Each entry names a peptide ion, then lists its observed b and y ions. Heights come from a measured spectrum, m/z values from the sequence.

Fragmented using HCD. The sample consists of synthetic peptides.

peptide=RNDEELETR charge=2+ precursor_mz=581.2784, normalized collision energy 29
175.1190(47) (y1);
271.1513(7) (b2);
276.1666(100) (y2);
386.1783(32) (b3);
515.2208(8) (b4);
518.2933(8) (y4);
644.2634(11) (b5);
647.3359(10) (y5);
757.3475(10) (b6);
776.3785(24) (y6);
886.3901(79) (b7);
987.4378(11) (b8);
1005.4484(12) (y8)

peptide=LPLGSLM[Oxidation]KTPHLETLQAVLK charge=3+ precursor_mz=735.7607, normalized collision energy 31
147.1128(39) (y1);
211.1441(81) (b2);
260.1969(50) (y2);
324.2282(8) (b3);
381.2496(8) (b4);
430.3024(9) (y4);
576.3428(9) (y10 2+);
624.8691(31) (y11 2+);
675.3930(9) (y12 2+);
717.3947(10) (b13 2+);
767.9185(10) (b14 2+);
812.9582(10) (y14 2+);
824.4606(9) (b15 2+);
869.5002(10) (y15 2+);
888.4899(35) (b16 2+);
901.5353(29) (y8);
913.0162(13) (y16 2+);
924.0084(36) (b17 2+);
941.5270(100) (y17 2+);
957.5438(14) (b9);
973.5426(28) (b18 2+);
998.0690(77) (y18 2+);
1014.6194(46) (y9);
1046.5953(28) (y19 2+);
1248.7311(55) (y11);
1349.7787(11) (y12)

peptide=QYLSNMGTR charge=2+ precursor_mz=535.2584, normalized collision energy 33
175.1190(9) (y1);
276.1666(3) (y2);
289.6394(1) (y5 2+);
292.1292(11) (b2);
333.1881(23) (y3);
389.6974(2) (y7 2+);
405.2133(6) (b3);
464.2286(20) (y4);
471.2291(1) (y8 2+);
578.2715(31) (y5);
606.2882(1) (b5);
665.3035(100) (y6);
737.3287(1) (b6);
778.3876(76) (y7);
895.3978(1) (b8);
941.4509(9) (y8)

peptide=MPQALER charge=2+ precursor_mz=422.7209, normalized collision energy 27
175.1190(6) (y1);
229.1005(3) (b2);
304.1616(3) (y2);
308.6743(1) (y5 2+);
357.1591(4) (b3);
357.2007(100) (y6 2+);
417.2456(7) (y3);
488.2827(25) (y4);
616.3413(32) (y5);
713.3940(50) (y6)

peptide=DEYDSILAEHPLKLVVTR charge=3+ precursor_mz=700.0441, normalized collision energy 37
175.1190(13) (y1);
245.0768(44) (b2);
276.1666(4) (y2);
375.2350(5) (y3);
463.3133(10) (y8 2+);
474.3035(9) (y4);
523.1671(3) (b4);
531.8428(18) (y9 2+);
587.3875(10) (y5);
631.8826(10) (y11 2+);
688.4246(20) (y12 2+);
715.4825(10) (y6);
744.9667(4) (y13 2+);
788.4827(10) (y14 2+);
828.5665(10) (y7);
845.9962(12) (y15 2+);
925.6193(100) (y8);
1062.6782(18) (y9);
1191.7208(11) (y10);
1262.7579(13) (y11);
1375.8420(5) (y12)

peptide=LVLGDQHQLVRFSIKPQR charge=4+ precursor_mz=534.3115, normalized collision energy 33
175.1190(6) (y1);
200.6188(1) (y3 2+);
213.1598(18) (b2);
264.6663(1) (y4 2+);
326.2438(1) (b3);
400.2303(6) (y3);
503.6318(6) (y12 3+);
516.3091(6) (y8 2+);
528.3253(2) (y4);
546.3180(6) (y13 3+);
565.8433(7) (y9 2+);
584.6603(8) (y14 3+);
603.6675(47) (y15 3+);
622.3853(12) (y10 2+);
626.3508(1) (b6);
641.3621(100) (y16 3+);
674.3849(8) (y17 3+);
686.4146(20) (y11 2+);
728.4413(1) (y6);
747.4148(1) (b13 2+);
754.9440(19) (y12 2+);
818.9733(6) (y13 2+);
875.5098(3) (y7);
876.4868(6) (y14 2+);
904.9976(13) (y15 2+)

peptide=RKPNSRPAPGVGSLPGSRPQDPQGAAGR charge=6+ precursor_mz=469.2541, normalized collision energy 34
175.1190(26) (y1);
232.1404(10) (y2);
303.1775(31) (y3);
303.1789(31) (b8 3+);
328.6774(10) (y7 2+);
354.5370(8) (b10 3+);
374.2146(16) (y4);
387.5598(6) (b11 3+);
406.5669(16) (b12 3+);
431.2361(100) (y5);
435.5776(9) (b13 3+);
454.2647(5) (b8 2+);
465.2359(10) (y14 3+);
531.3018(64) (b10 2+);
559.2947(12) (y6);
580.8360(17) (b11 2+);
609.3467(66) (b12 2+);
620.3130(5) (y12 2+);
648.8238(5) (y13 2+);
652.8627(62) (b13 2+);
656.3475(34) (y7);
697.3502(13) (y14 2+);
709.4048(23) (b14 2+);
719.0541(10) (b21 3+)

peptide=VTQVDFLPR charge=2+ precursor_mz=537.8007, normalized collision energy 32
175.1190(5) (y1);
201.1234(20) (b2);
266.6657(1) (y4 2+);
272.1717(41) (y2);
324.1792(2) (y5 2+);
329.1819(14) (b3);
373.7134(1) (y6 2+);
385.2558(23) (y3);
428.2504(2) (b4);
437.7427(3) (y7 2+);
488.2665(3) (y8 2+);
532.3242(62) (y4);
543.2773(1) (b5);
647.3511(99) (y5);
690.3457(1) (b6);
746.4196(100) (y6);
874.4781(65) (y7);
900.4825(1) (b8);
975.5258(18) (y8)

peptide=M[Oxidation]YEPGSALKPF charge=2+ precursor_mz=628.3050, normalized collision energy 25
166.0863(3) (y1);
263.1390(44) (y2);
311.1060(52) (b2);
391.2340(10) (y3);
408.7343(8) (y8 2+);
440.1486(70) (b3);
473.2556(1) (y9 2+);
504.3181(3) (y4);
545.7655(1) (b10 2+);
575.3552(3) (y5);
594.2228(1) (b5);
662.3872(2) (y6);
681.2549(2) (b6);
719.4086(3) (y7);
752.2920(6) (b7);
816.4614(100) (y8);
865.3760(13) (b8);
945.5040(16) (y9);
993.4710(7) (b9);
1108.5674(3) (y10)

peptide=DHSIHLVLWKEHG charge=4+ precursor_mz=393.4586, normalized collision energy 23
213.0982(16) (y2);
227.1082(5) (b4 2+);
235.6215(10) (y4 2+);
253.0931(40) (b2);
295.6377(59) (b5 2+);
327.8554(5) (y8 3+);
328.6612(13) (y5 2+);
340.1252(11) (b3);
342.1408(44) (y3);
352.1797(31) (b6 2+);
367.8662(10) (b9 3+);
373.5417(48) (y9 3+);
385.2032(52) (y6 2+);
401.7140(70) (b7 2+);
411.2364(25) (y10 3+);
434.7374(36) (y7 2+);
440.2471(100) (y11 3+);
453.2092(19) (b4);
458.2560(31) (b8 2+);
470.2358(57) (y4);
485.9334(16) (y12 3+);
491.2794(72) (y8 2+);
499.2650(17) (b12 3+);
551.2957(4) (b9 2+);
559.8089(27) (y9 2+);
590.2681(24) (b5);
656.3151(23) (y5);
703.3522(5) (b6);
769.3992(20) (y6);
802.4206(9) (b7);
915.5047(8) (b8)

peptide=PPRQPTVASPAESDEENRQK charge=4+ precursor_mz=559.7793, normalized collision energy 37
147.1128(78) (y1);
240.1399(29) (b4 2+);
339.1901(60) (b6 2+);
402.2039(19) (y6 2+);
424.2429(31) (b8 2+);
467.7589(56) (b9 2+);
545.3154(21) (y4);
551.8038(31) (b11 2+);
603.2733(25) (y10 2+);
651.7997(100) (y11 2+);
674.3580(34) (y5);
695.3157(21) (y12 2+);
713.6857(22) (y19 3+);
730.8342(21) (y13 2+);
776.4413(31) (b7);
803.4006(44) (y6);
918.4276(39) (y7);
1005.4596(62) (y8);
1021.4985(35) (y18 2+)